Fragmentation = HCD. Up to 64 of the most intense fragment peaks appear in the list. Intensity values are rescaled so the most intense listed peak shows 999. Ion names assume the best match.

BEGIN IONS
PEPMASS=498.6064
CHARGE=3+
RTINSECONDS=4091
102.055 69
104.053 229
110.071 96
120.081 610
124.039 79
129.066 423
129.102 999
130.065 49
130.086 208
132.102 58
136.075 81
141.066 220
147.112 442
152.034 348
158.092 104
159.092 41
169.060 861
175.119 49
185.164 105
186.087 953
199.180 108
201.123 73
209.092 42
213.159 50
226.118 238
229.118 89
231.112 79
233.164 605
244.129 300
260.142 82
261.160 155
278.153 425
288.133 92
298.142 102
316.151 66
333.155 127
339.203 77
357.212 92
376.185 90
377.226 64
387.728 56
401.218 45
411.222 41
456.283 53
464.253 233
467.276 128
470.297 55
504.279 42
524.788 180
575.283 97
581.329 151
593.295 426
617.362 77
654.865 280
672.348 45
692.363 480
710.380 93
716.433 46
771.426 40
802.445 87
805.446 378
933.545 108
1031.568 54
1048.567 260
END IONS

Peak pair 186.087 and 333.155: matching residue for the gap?
They sit 147.068 apart, and that matches phenylalanine (F) (residue mass 147.068).

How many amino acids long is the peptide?
13 residues in total.

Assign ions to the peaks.
m/z 129.102: y1-H2O+
m/z 186.087: b2+
m/z 169.060: b2-NH3+
m/z 120.081: immonium F
m/z 233.164: FI-CO internal
m/z 692.363: y6+
m/z 147.112: y1+
m/z 593.295: y5+
m/z 278.153: y2+
m/z 805.446: y7+
m/z 244.129: DK internal
m/z 654.865: y11++
m/z 1048.567: y9+
m/z 464.253: y4+
m/z 104.053: immonium M
m/z 130.086: y1-NH3+
m/z 524.788: y9++
m/z 261.160: FI internal
m/z 581.329: y10++
m/z 467.276: y8++
m/z 333.155: b3+
m/z 933.545: y8+
m/z 185.164: LV-CO internal
m/z 158.092: a2+
m/z 575.283: y5-H2O+
m/z 710.380: y12-NH3++
m/z 357.212: IDK internal
m/z 376.185: FID internal
m/z 229.118: ID internal
m/z 802.445: b7+
m/z 260.142: y2-H2O+
m/z 201.123: ID-CO internal
m/z 102.055: immonium E
m/z 316.151: VES internal
m/z 470.297: IDKL internal
m/z 456.283: DKLV internal
m/z 213.159: LV internal
m/z 504.279: FIDK internal

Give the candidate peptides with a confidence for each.
GQFIDKLVESVMK
Chance of being right: 99%

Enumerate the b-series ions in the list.
b2, b3 and b7.